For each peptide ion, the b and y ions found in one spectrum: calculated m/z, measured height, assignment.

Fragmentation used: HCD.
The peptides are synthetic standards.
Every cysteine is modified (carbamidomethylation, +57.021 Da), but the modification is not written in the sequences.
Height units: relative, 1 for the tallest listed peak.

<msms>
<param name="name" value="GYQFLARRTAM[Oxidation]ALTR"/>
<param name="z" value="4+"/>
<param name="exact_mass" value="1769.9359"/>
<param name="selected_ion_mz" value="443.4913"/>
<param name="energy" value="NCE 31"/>
<mzs>175.119 221.092 276.167 349.151 388.221 389.251 425.915 460.288 468.258 474.938 517.624 571.979 581.827 607.323 638.369 678.360</mzs>
<intensities>0.08 0.04 0.03 0.01 0.02 0.01 0.03 0.03 0.02 0.33 1.00 0.03 0.01 0.01 0.01 0.01</intensities>
<ann>"y1" "b2" "y2" "b3" "y10(3+)" "y3" "y11(3+)" "y4" "y8(2+)" "y12(3+)" "y13(3+)" "y14(3+)" "y10(2+)" "y5" "y11(2+)" "y6"</ann>
</msms>

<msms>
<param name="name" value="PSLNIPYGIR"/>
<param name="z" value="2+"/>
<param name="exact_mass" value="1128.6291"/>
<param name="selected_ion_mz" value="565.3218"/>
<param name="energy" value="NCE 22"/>
<mzs>175.119 185.092 298.176 345.224 412.219 508.288 525.303 605.341 718.425 832.468 945.552 1032.584</mzs>
<intensities>0.06 0.19 0.10 0.02 0.19 0.14 0.43 1.00 0.15 0.23 0.21 0.12</intensities>
<ann>"y1" "b2" "b3" "y3" "b4" "y4" "b5" "y5" "y6" "y7" "y8" "y9"</ann>
</msms>

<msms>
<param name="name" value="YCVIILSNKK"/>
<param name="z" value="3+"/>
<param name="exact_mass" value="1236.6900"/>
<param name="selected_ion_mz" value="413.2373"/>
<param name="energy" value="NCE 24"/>
<mzs>147.113 238.645 275.208 295.187 324.101 351.729 389.251 408.271 423.170 457.805 476.283 536.254 537.821 589.367 649.338 702.451 815.535</mzs>
<intensities>0.09 0.08 0.07 0.23 0.33 0.11 0.11 0.12 0.63 0.45 1.00 0.73 0.69 0.96 0.25 0.50 0.28</intensities>
<ann>"y1" "y4(2+)" "y2" "y5(2+)" "b2" "y6(2+)" "y3" "y7(2+)" "b3" "y8(2+)" "y4" "b4" "y9(2+)" "y5" "b5" "y6" "y7"</ann>
</msms>

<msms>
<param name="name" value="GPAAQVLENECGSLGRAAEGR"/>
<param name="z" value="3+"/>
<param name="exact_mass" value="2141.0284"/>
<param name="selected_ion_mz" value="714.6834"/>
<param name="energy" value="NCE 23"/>
<mzs>155.081 226.119 232.140 252.132 297.156 358.694 425.214 458.752 487.262 503.257 524.283 567.278 631.799 637.367 688.820 753.342 766.409 809.884 859.418 880.452 891.434 923.447 955.955 958.966 994.484 1009.495</mzs>
<intensities>0.11 0.20 0.06 0.02 0.18 0.02 0.13 0.01 0.02 0.01 0.18 0.07 0.05 0.06 0.22 0.43 0.03 1.00 0.72 0.01 0.01 0.65 0.02 0.32 0.20 0.01</intensities>
<ann>"b2" "b3" "y2" "y5(2+)" "b4" "y7(2+)" "b5" "y9(2+)" "y10(2+)" "y5" "b6" "y11(2+)" "y12(2+)" "b7" "y13(2+)" "y14(2+)" "b8" "y15(2+)" "y16(2+)" "b9" "b18(2+)" "y17(2+)" "b19(2+)" "y18(2+)" "y19(2+)" "b10"</ann>
</msms>

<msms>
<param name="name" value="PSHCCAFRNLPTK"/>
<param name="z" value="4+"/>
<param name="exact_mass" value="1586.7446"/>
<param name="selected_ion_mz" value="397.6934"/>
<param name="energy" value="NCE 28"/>
<mzs>147.113 161.579 173.110 185.092 241.594 248.160 321.610 322.151 339.478 345.213 364.724 377.492 415.187 422.874 438.259 468.561 473.777 481.220 482.182 497.571 508.713 553.792 565.735 622.277 633.808 713.249</mzs>
<intensities>0.23 0.17 0.02 0.03 0.04 0.08 0.07 0.07 0.03 0.28 0.02 0.20 0.26 0.15 0.12 0.21 0.26 0.04 0.03 1.00 0.06 0.21 0.61 0.70 0.41 0.02</intensities>
<ann>"y1" "b3(2+)" "y3(2+)" "b2" "b4(2+)" "y2" "b5(2+)" "b3" "b8(3+)" "y3" "y6(2+)" "b9(3+)" "b10(3+)" "y10(3+)" "y7(2+)" "y11(3+)" "y8(2+)" "b12(3+)" "b4" "y12(3+)" "b8(2+)" "y9(2+)" "b9(2+)" "b10(2+)" "y10(2+)" "b6"</ann>
</msms>

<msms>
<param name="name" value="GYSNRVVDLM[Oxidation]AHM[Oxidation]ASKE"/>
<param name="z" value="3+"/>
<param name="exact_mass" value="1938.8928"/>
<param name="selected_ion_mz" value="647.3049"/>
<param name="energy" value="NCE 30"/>
<mzs>148.060 221.092 276.155 308.124 339.172 359.663 363.187 388.706 395.182 434.225 446.220 468.699 502.762 525.241 576.279 578.268 581.260 611.798 632.289 677.337 680.327 718.319 753.845 776.405 789.356 789.364 816.895 832.880 860.411 891.432 896.927 936.391 1004.516 1049.475 1151.551 1222.589</mzs>
<intensities>1.00 0.14 0.26 0.04 0.06 0.19 0.15 0.05 0.13 0.17 0.12 0.11 0.07 0.50 0.11 0.08 0.22 0.06 0.06 0.15 0.25 0.19 0.25 0.21 0.47 0.47 0.07 0.52 0.29 0.97 0.33 0.09 0.18 0.45 0.07 0.14</intensities>
<ann>"y1" "b2" "y2" "b3" "b6(2+)" "y6(2+)" "y3" "b7(2+)" "y7(2+)" "y4" "b8(2+)" "y8(2+)" "b9(2+)" "y9(2+)" "b10(2+)" "b5" "y5" "b11(2+)" "y11(2+)" "b6" "b12(2+)" "y6" "b13(2+)" "b7" "y7" "b14(2+)" "y14(2+)" "b15(2+)" "y15(2+)" "b8" "b16(2+)" "y8" "b9" "y9" "b10" "b11"</ann>
</msms>

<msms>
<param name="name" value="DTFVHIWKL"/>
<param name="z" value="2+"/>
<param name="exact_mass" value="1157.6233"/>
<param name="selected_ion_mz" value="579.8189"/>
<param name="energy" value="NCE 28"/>
<mzs>132.102 217.082 260.197 348.713 364.150 398.247 446.276 463.219 471.782 514.272 522.305 559.360 600.278 696.419 713.362 795.488 899.441 942.556 1027.536</mzs>
<intensities>0.15 0.40 0.61 0.13 0.37 0.11 0.49 0.12 0.47 0.17 0.37 0.28 0.66 0.86 1.00 0.46 0.81 0.42 0.10</intensities>
<ann>"y1" "b2" "y2" "y5(2+)" "b3" "y6(2+)" "y3" "b4" "y7(2+)" "b8(2+)" "y8(2+)" "y4" "b5" "y5" "b6" "y6" "b7" "y7" "b8"</ann>
</msms>

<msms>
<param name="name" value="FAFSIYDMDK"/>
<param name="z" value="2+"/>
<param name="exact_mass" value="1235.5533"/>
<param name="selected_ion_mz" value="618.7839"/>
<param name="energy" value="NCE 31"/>
<mzs>147.113 219.113 262.140 366.181 393.180 436.197 453.213 508.207 509.731 671.271 784.355 871.387 1018.455 1089.492</mzs>
<intensities>0.08 0.80 0.17 0.06 0.30 0.02 0.06 0.28 0.03 0.69 0.42 0.92 1.00 0.27</intensities>
<ann>"y1" "b2" "y2" "b3" "y3" "y7(2+)" "b4" "y4" "y8(2+)" "y5" "y6" "y7" "y8" "y9"</ann>
</msms>